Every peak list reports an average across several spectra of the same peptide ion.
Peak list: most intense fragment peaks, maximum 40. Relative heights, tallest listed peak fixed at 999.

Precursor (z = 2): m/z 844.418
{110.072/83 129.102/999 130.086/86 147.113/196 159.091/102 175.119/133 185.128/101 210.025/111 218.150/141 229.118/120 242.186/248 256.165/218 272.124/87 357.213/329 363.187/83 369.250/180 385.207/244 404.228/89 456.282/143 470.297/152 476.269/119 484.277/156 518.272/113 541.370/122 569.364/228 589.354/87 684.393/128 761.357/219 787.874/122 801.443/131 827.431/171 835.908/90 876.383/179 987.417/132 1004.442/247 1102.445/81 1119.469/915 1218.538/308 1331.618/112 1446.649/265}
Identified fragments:
147.113: y1 +K
218.150: y2 +A
404.228: y3 +W
518.272: y4 +N
761.357: y7 +GGE
876.383: y8 +D
1004.442: y9 +Q
1119.469: y10 +N(deam)
1218.538: y11 +V
1331.618: y12 +L
1446.649: y13 +D
787.874: y14²⁺ +K
242.186: b2 +LK
357.213: b3 +D
470.297: b4 +L
569.364: b5 +V
684.393: b6 +N(deam)
129.102: y1-H2O
130.086: y1-NH3
987.417: y9-NH3
1102.445: y10-NH3
541.370: a5
835.908: parent-NH3²⁺
229.118: int DL
456.282: int KDLV
159.091: imm. W
Assignment: LKDLVN(deam)QDGGENWAK 99%
Calculated monoisotopic mass: 1686.8213 Da; Intensity explained: 75%; Backbone bonds with an ion: 12 of 14; Residues the ladder does not order: G9-E11

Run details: The sample comes from Escherichia coli. Fragmentation type: HCD.